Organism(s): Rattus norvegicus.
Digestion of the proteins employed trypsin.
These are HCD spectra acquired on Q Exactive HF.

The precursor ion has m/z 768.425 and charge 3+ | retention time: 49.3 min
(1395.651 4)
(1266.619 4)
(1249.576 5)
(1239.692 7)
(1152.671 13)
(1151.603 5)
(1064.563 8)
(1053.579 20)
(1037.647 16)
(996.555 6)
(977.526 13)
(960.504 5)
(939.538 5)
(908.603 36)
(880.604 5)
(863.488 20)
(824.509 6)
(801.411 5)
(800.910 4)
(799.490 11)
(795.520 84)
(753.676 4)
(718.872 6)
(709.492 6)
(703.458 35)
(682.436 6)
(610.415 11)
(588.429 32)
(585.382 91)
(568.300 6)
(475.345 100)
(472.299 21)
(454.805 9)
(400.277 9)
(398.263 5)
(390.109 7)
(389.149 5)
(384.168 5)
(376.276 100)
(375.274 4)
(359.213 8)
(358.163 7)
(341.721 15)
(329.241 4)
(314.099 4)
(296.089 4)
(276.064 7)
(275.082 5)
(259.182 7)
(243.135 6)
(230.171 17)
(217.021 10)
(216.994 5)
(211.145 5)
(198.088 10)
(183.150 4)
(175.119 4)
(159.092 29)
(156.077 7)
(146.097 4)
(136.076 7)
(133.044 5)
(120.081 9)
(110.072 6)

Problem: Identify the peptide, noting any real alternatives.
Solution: (tmt)-EILPLIEDSSNC(cam)DIVK(tmt)
P(correct): 0.99

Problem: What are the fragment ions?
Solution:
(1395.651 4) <none>
(1266.619 4) <y9>
(1249.576 5) <none>
(1239.692 7) <none>
(1152.671 13) <b8>
(1151.603 5) <y8>
(1064.563 8) <y7>
(1053.579 20) <none>
(1037.647 16) <b7>
(996.555 6) <none>
(977.526 13) <y6>
(960.504 5) <y6-17>
(939.538 5) <none>
(908.603 36) <b6>
(880.604 5) <a6>
(863.488 20) <y5>
(824.509 6) <none>
(801.411 5) <none>
(800.910 4) <none>
(799.490 11) <none>
(795.520 84) <b5>
(753.676 4) <none>
(718.872 6) <none>
(709.492 6) <none>
(703.458 35) <y4>
(682.436 6) <b4>
(610.415 11) <none>
(588.429 32) <y3>
(585.382 91) <b3>
(568.300 6) <internal PLIED>
(475.345 100) <y2>
(472.299 21) <b2>
(454.805 9) <none>
(400.277 9) <none>
(398.263 5) <none>
(390.109 7) <internal NC(cam)D>
(389.149 5) <internal C(cam)DI>
(384.168 5) <none>
(376.276 100) <y1>
(375.274 4) <none>
(359.213 8) <b1>
(358.163 7) <internal IED>
(341.721 15) <none>
(329.241 4) <none>
(314.099 4) <none>
(296.089 4) <none>
(276.064 7) <internal C(cam)D>
(275.082 5) <internal NC(cam)>
(259.182 7) <none>
(243.135 6) <internal IE>
(230.171 17) <cleaved tag>
(217.021 10) <none>
(216.994 5) <none>
(211.145 5) <internal LP>
(198.088 10) <none>
(183.150 4) <internal LP-28>
(175.119 4) <none>
(159.092 29) <none>
(156.077 7) <none>
(146.097 4) <none>
(136.076 7) <none>
(133.044 5) <imm C(cam)>
(120.081 9) <none>
(110.072 6) <none>

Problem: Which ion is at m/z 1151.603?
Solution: Identity of m/z 1151.603: y8 - the last 8 residues (SSNCDIVK), charge 1+.

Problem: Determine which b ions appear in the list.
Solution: b1, b2, b3, b4, b5, b6, b7 and b8.